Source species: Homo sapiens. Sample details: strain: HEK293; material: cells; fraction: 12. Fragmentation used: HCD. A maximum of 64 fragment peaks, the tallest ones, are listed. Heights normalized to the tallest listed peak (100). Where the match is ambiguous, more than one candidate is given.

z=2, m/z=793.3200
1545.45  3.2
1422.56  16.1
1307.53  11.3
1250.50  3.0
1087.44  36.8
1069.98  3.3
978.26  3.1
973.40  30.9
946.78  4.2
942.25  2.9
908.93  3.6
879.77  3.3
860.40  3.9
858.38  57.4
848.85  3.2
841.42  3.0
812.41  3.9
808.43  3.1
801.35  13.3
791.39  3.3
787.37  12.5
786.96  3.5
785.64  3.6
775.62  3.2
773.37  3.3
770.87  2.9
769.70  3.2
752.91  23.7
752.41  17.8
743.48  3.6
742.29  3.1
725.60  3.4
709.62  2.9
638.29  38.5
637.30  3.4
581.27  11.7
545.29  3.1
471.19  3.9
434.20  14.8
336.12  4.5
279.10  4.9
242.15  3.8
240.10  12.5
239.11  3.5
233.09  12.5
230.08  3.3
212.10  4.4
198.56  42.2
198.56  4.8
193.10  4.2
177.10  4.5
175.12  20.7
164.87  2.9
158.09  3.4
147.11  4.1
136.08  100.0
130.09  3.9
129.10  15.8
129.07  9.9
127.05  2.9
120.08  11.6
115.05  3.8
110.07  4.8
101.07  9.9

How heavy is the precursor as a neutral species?
With 1.00728 as the proton mass, (m/z − 1.00728) × 2 = 1584.625 Da.

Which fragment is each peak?
mz,ion
120.08,F immonium
136.08,Y immonium
158.09,y1-NH3
175.12,y1
230.08,internal ND
279.10,b2
336.12,b3
434.20,y4
581.27,y5
638.29,y6
801.35,y7
858.38,y8
973.40,y9
1087.44,y10
1250.50,y11
1307.53,y12
1422.56,y13

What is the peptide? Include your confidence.
YN(deam)GYNDGYGFGSDR (confident, 99%)